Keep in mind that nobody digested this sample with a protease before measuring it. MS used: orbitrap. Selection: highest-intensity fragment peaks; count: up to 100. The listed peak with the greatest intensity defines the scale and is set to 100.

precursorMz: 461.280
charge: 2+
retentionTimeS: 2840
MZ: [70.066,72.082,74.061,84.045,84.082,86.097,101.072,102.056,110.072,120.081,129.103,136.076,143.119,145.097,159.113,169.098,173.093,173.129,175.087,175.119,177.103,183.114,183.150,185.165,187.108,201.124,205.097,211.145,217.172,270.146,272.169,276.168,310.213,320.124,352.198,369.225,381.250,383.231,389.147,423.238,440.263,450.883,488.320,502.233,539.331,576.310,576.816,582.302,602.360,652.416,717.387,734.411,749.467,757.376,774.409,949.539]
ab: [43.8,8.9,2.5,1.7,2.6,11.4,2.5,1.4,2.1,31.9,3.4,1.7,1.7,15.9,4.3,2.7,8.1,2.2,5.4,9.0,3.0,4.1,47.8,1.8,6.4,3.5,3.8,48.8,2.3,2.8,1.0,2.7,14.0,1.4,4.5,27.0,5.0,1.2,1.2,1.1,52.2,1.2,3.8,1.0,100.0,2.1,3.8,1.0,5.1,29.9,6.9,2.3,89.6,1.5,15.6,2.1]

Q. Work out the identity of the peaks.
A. y5 539.331, y7 749.467, y4 440.263, PL internal 211.145, PL-CO internal 183.150, immonium P 70.066, y6 652.416, y3 369.225, a2 145.097, PLV internal 310.213, immonium L/I 86.097, y1 175.119, immonium V 72.082, b2 173.093, APLV internal 381.250, y3-NH3 352.198, b3 270.146, AP internal 169.098, a1 74.061, b4 383.231, y4-NH3 423.238, y2 272.169

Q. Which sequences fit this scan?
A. TAPLVAPPR
Confidence: 99%

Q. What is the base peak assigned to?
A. m/z 539.331 represents y5, namely the last 5 residues (VAPPR), charge 1+.

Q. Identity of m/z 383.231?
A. Peak m/z 383.231 -> b4: the first 4 residues (TAPL), charge 1+.